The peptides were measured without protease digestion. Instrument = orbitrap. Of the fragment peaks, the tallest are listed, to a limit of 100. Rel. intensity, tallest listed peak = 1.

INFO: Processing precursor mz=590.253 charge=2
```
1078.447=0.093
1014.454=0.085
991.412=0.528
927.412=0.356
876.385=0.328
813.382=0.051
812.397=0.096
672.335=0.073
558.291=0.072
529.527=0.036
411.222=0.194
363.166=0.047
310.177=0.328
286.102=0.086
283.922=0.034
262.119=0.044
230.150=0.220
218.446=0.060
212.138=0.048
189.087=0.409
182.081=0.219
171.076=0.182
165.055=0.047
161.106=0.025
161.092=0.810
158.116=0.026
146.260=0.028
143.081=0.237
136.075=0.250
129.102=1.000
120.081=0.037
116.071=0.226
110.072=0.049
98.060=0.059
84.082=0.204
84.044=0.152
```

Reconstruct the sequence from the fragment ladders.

The neutral mass of the precursor (m/z 590.253, 2+) is 1178.491 Da.

The y series is read from the C-terminus and starts from water plus a proton (19.018):
y1 182.081: +163.063 = Y
y2 310.177: +128.096 = K
y3 411.222: +101.045 = T
y4 558.291: +147.069 = F
y5 672.335: +114.044 = N
y7 876.385: +204.050 = perhaps C + T, or G + M(+15.99) (order unknown)
y8 991.412: +115.027 = D
y9 1078.447: +87.035 = S
Last y -> MH+ (whole peptide): 101.05 = T

These singly charged ions give only part of the sequence: TSD[204.050]NFTKY.

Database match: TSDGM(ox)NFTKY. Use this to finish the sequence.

The gap of 204.050 is GM(ox), calculated 204.057.
The whole peptide comes to 1178.491 Da, against 1178.491 measured.

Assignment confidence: almost certain, 99%
Fragment assignments:
84.08	immonium K-17
120.08	immonium F
136.08	immonium Y
161.09	a2
171.08	b2-18
182.08	y1
189.09	b2
212.14	int. TK-18
230.15	int. TK
262.12	int. NF
286.10	b3-18
310.18	y2
363.17	int. NFT
411.22	y3
558.29	y4
672.34	y5
876.39	y7
927.41	y8-64
991.41	y8
1014.45	y9-64
1078.45	y9